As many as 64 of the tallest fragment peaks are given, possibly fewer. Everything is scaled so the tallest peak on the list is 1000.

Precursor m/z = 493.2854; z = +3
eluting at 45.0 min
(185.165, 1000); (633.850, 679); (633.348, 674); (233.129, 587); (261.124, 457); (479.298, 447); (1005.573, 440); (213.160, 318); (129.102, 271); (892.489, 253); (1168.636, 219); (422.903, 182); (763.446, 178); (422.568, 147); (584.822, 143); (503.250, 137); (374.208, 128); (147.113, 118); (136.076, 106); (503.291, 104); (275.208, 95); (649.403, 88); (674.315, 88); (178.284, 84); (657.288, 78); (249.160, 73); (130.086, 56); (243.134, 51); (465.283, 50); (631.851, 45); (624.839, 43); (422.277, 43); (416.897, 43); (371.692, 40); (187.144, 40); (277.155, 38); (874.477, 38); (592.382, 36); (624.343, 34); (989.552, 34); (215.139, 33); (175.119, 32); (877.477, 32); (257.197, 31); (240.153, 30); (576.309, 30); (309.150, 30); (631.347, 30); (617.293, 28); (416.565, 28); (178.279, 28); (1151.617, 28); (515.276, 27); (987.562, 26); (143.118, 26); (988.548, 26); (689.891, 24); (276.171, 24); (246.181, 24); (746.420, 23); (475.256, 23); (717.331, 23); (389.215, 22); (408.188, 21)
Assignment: VLPYLENGIGFKK
Chance of being right: 0.99
Close rivals: none found
Mods: none; Formula: C71H112N16O18; Matched intensity: 91%; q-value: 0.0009; Observed mass: 1476.834 Da; Order not fixed by the main ion series: none
Annotated peaks: 185.165 is a2 | 633.850 is y11++ iso1 | 633.348 is y11++ | 233.129 is internal PY-CO | 261.124 is internal PY | 479.298 is y4 | 1005.573 is y9 | 213.160 is b2 | 129.102 is y1-H2O | 892.489 is y8 | 1168.636 is y10 | 422.903 is y11+++ iso1 | 763.446 is y7 | 422.568 is y11+++ | 584.822 is y10++ | 503.250 is internal PYLE | 374.208 is internal LPY | 147.113 is y1 | 136.076 is immonium Y | 503.291 is y9++ | 275.208 is y2 | 649.403 is y6 | 674.315 is internal PYLENG | 249.160 is internal YL-CO | 130.086 is y1-NH3 | 243.134 is internal LE | 624.839 is y11-NH3++ | 422.277 is y3 | 277.155 is internal YL | 874.477 is y8-H2O | 592.382 is y5 | 624.343 is y11-H2O++ | 215.139 is internal LE-CO | 257.197 is y2-H2O | 240.153 is y4++ | 576.309 is y10-NH3++ | 617.293 is internal PYLEN | 1151.617 is y10-NH3 | 987.562 is y9-H2O | 988.548 is y9-NH3 | 689.891 is y12++ | 276.171 is internal FK | 746.420 is y7-NH3

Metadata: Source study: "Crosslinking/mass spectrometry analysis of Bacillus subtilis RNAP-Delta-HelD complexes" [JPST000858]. Sulfo-SDA photo-crosslinking, SDS-PAGE band excision, in-gel digestion, StageTip desalting; 10% injected directly, 90% SEC-fractionated (Superdex Peptide); C18 nanoLC, Orbitrap Fusion Lumos DDA, HCD, charge 3-7+. The sample: organism: Bacillus subtilis; material: purified RNA polymerase complex; genotype: RNAP from helD and rpoE (delta) deletion strain; treatment: none (RNAP alone); extract: SEC-enriched crosslinked peptides; fraction: SEC fraction 9. Proteolytic enzyme: trypsin. The peptides were measured on Orbitrap Fusion Lumos.